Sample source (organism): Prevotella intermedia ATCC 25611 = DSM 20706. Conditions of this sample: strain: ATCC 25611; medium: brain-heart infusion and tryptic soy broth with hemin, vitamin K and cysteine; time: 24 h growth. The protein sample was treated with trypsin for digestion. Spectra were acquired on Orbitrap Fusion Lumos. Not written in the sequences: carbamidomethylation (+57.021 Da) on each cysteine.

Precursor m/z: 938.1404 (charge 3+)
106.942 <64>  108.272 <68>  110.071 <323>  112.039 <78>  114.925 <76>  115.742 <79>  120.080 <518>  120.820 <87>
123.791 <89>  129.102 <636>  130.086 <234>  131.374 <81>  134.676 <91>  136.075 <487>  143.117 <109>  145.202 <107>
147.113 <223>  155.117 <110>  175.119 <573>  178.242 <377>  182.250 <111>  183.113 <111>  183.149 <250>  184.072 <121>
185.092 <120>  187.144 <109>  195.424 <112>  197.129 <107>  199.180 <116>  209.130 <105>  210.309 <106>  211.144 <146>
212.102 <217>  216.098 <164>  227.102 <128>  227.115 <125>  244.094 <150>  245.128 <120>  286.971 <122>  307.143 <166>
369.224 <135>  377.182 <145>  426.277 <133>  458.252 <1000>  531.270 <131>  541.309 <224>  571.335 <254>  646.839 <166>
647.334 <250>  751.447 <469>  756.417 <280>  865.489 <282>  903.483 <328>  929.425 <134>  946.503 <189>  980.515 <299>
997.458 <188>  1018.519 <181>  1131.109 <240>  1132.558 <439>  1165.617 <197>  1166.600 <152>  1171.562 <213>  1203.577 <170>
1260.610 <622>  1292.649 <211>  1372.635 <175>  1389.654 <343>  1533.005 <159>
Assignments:
* 175.12 = y1
* 458.25 = y3
* 571.34 = y4
* 756.42 = y6
* 903.48 = y7
* 1018.52 = y8
* 1132.56 = y9
* 1260.61 = y11
* 1389.65 = y12
* 426.28 = b4
* 541.31 = b5
* 751.45 = b7
* 865.49 = b8
* 980.52 = b9
* 1372.64 = y12-NH3
* 1292.65 = b12-H2O
* 646.84 = b12-H2O^2+
* 143.12 = a2
* 183.15 = PI-CO internal
* 211.14 = PI internal
* 216.10 = DQ-CO internal
* 244.09 = DQ internal
* 120.08 = imm F
Candidate: GLVRDPINDQTTLEGANDFGQLPWR - 99%
PTMs: none | Molecular formula: C123H190N36O40 | Explained intensity: 49% | Bond coverage: 14 of 24 | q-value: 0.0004 | Measured neutral mass: 2811.399 Da